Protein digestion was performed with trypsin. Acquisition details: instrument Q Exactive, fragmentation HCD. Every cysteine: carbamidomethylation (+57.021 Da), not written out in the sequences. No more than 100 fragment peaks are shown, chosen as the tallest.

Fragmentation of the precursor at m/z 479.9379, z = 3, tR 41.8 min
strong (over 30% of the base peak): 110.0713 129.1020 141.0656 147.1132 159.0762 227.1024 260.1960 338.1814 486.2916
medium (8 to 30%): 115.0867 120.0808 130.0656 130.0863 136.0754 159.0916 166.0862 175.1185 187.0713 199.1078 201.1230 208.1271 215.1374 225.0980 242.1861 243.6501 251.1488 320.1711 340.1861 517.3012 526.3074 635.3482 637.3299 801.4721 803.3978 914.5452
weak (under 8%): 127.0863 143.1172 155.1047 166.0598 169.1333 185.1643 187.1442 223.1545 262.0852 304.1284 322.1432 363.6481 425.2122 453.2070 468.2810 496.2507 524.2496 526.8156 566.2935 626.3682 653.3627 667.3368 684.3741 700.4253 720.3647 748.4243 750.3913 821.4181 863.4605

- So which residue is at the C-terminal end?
  Lysine, K.

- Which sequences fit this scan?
  ADISHLTTIPELK
ID confidence: secure
Competing matches: none close

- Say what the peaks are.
  - 110.0713: imm H
- 129.1020: y1-H2O
- 130.0863: y1-NH3
- 147.1132: y1
- 159.0762: a2
- 187.0713: b2
- 187.1442: int(LT-CO)
- 199.1078: int(PE-CO)
- 201.1230: int(IS)
- 215.1374: int(LT)
- 223.1545: int(HL-CO)
- 225.0980: int(SH)
- 227.1024: int(PE)
- 242.1861: y2-H2O
- 243.6501: y4^2
- 251.1488: int(HL)
- 260.1960: y2
- 320.1711: int(ISH-H2O)
- 338.1814: int(ISH)
- 340.1861: int(IPE)
- 453.2070: int(DISH)
- 468.2810: y4-H2O
- 486.2916: y4
- 496.2507: a5
- 517.3012: y9-H2O^2
- 524.2496: b5
- 526.3074: y9^2
- 626.3682: y11^2
- 637.3299: b6
- 700.4253: y6
- 720.3647: b7-H2O
- 801.4721: y7
- 821.4181: b8-H2O
- 914.5452: y8